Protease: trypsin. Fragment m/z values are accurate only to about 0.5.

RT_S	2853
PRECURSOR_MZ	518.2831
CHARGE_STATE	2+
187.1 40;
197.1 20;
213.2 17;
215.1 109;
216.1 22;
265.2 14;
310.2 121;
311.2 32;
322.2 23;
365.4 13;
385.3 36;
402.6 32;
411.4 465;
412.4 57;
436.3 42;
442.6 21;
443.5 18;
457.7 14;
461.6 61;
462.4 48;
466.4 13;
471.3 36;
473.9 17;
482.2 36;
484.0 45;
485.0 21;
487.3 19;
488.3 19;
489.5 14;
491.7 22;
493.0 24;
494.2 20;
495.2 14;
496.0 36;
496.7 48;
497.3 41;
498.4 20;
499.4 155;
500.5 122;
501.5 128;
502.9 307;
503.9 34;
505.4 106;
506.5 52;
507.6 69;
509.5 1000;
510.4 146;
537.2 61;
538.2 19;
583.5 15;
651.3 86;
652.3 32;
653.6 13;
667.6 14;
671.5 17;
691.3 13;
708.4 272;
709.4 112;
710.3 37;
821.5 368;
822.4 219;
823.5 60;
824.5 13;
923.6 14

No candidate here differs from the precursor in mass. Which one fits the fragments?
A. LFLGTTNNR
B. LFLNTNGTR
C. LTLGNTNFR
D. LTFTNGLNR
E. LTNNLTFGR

LTLGNTNFR, option C. The number of matched b and y ions is 2 for A, 2 for B, 11 for C, 5 for D and 5 for E.

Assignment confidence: confident
Peak identities: parent-H2O++ 509.5; y7++ 411.4; y7+ 821.5; y6+ 708.4; y7+ isotope 822.4; b5+ 499.4; b3-H2O+ 310.2; y6+ isotope 709.4; b2+ 215.1; y5+ 651.3; y4+ 537.2; y3+ 436.3; a2+ 187.1; a5+ 471.3; b4+ 385.3; b5-NH3+ 482.2; y5+ isotope 652.3; y2+ 322.2; y4+ isotope 538.2